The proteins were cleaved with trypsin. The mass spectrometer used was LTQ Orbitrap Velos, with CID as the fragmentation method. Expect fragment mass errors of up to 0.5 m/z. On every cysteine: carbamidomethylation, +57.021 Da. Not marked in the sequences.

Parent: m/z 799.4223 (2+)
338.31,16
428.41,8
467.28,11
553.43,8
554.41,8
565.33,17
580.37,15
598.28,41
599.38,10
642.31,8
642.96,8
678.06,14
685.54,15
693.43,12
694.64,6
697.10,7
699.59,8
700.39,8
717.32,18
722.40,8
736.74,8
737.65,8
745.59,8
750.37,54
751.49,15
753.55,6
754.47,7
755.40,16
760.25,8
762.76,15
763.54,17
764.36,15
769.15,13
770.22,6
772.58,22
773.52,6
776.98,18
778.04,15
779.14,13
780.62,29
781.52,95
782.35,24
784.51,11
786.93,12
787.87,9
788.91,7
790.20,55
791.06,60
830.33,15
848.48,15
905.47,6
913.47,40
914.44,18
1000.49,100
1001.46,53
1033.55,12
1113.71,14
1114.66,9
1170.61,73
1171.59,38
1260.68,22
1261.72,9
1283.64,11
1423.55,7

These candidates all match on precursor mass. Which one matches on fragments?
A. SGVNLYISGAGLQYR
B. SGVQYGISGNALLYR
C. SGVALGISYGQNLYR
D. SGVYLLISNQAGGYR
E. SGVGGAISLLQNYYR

Answer: C

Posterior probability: 0.99
Explained peaks: 338.31 y2, 565.33 y4, 693.43 y5, 750.37 y6, 913.47 y7, 1000.49 y8, 1113.71 y9, 1170.61 y10, 1283.64 y11, 642.31 y11²⁺, 678.06 y12²⁺, 428.41 b5, 598.28 b7, 685.54 b8, 848.48 b9, 905.47 b10, 1033.55 b11, 1260.68 b13, 1423.55 b14, 467.28 b6-H2O, 580.37 b7-H2O, 790.20 precursor-H2O²⁺, 599.38 b7 13C, 751.49 y6 13C, 914.44 y7 13C, 1001.46 y8 13C, 1114.66 y9 13C, 1171.59 y10 13C, 1261.72 b13 13C